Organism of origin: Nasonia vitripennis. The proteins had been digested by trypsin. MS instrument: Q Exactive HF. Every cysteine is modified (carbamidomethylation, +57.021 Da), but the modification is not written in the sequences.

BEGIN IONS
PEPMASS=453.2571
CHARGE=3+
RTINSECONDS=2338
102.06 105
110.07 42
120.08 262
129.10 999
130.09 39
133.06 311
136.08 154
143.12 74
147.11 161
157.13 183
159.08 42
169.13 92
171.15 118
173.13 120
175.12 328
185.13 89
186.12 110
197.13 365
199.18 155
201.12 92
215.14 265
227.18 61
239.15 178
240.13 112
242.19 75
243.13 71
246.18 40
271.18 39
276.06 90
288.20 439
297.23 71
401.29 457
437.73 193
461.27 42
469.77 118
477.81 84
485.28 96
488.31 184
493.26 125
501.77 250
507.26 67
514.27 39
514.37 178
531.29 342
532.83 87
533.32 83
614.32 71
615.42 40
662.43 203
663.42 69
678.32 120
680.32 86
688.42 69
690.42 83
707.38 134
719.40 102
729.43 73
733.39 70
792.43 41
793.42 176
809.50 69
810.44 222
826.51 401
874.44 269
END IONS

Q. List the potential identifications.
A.
1. ELIKPVM[Oxidation]NELR (confidence 99%)

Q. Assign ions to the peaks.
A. 175.12 [y1 +R], 288.20 [y2 +L], 531.29 [y4 +NE], 678.32 [y5 +M[Oxidation]], 874.44 [y7 +PV], 437.73 [y7++], 501.77 [y8++ +K], 243.13 [b2 +EL], 271.18 [y2-NH3], 614.32 [y5-CH4SO], 469.77 [y8-CH4SO++], 493.26 [y8-NH3++], 662.43 [b6-H2O], 810.44 [b7-NH3], 102.06 [a1], 215.14 [a2]

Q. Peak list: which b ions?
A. b2.